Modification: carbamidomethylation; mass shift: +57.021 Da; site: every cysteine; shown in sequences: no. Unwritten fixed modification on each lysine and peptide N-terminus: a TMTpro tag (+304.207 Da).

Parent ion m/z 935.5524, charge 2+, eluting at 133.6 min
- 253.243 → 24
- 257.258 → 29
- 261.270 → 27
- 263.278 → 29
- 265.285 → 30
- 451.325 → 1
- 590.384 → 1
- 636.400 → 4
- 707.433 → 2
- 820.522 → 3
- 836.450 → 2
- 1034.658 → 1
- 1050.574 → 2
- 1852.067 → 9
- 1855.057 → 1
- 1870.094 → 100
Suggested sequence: TLAMDTILANAK
Match confidence: 0.90
Other contenders: none close
Modifications: only the fixed ones; Molecular formula: C70[13C]14H146N16[15N]4O24S; Calculated mass: 1869.0891 Da; Intensity explained: 44%; Backbone bonds with an ion: 6 of 11; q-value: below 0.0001; Precursor neutral mass: 1869.090 Da
What each peak is:
ion	m/z
y1	451.325
b3	590.384
y3	636.400
y4	707.433
y5	820.522
b5	836.450
y7	1034.658
b7	1050.574
precursor	1870.094

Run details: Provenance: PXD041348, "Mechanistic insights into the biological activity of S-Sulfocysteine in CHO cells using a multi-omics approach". The sample comes from Cricetulus griseus. The sample: run type: fraction series; strain: CHO-K1 GS; material: cells; extract: tryptic peptides, high pH reversed-phase fraction; fraction: fraction 4. The digestion used trypsin. The mass spectrometer was timsTOF Pro.